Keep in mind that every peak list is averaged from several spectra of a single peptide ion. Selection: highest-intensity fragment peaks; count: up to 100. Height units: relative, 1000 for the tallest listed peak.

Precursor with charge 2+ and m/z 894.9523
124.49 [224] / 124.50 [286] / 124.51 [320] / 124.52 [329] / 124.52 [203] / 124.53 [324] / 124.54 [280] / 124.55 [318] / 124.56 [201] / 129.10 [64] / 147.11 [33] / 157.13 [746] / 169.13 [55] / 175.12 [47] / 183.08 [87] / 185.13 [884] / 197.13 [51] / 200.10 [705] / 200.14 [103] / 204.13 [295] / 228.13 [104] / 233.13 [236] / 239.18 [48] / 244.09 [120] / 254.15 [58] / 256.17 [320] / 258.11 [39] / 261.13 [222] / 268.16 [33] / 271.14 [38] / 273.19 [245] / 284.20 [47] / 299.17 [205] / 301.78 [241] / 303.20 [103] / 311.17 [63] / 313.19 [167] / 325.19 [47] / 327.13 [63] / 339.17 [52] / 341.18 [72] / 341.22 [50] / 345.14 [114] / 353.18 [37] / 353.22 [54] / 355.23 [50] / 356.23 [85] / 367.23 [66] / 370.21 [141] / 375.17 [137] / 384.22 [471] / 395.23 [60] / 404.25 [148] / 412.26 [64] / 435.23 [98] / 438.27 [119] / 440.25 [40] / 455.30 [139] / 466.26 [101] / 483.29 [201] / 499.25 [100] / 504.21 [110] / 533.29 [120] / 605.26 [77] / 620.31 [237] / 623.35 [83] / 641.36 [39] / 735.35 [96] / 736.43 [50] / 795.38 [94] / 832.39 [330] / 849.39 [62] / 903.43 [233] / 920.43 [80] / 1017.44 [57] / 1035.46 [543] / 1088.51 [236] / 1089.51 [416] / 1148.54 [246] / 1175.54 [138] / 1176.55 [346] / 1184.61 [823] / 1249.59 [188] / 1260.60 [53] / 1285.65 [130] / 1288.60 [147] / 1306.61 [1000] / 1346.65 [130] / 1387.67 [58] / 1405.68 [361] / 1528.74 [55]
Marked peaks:
mz,ion
129.10,y1-H2O
147.11,y1
157.13,a2
185.13,b2
200.10,int. AQ
200.14,int. QV-CO
204.13,y2
228.13,int. QV
256.17,b3
299.17,int. AQV
303.20,y3
313.19,int. IAQ
356.23,a4
384.22,b4
404.25,y4
412.26,int. IAQV
455.30,a5
466.26,b5-NH3
483.29,b5
533.29,y5
623.35,b7-H2O
641.36,b7
735.35,y7
736.43,b8-H2O
849.39,y8
920.43,y9
1035.46,y10
1148.54,y11
1249.59,y12
1288.60,y13-H2O
1306.61,y13
1387.67,y14-H2O
1405.68,y14
Shortlist:
1. AIAQVGTIS[Formyl]ANSDETVGK (99%)
PTMs: formylation on S9
Chemical formula: C74H125N21O30
Bonds covered: 15 of 17
Protein match: Chaperonin GroEL (groEL, P0A6F5)
Stretches of unproven order: A1-I2, S12-D13

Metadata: Biological source: Escherichia coli. The spectra were recorded with HCD fragmentation.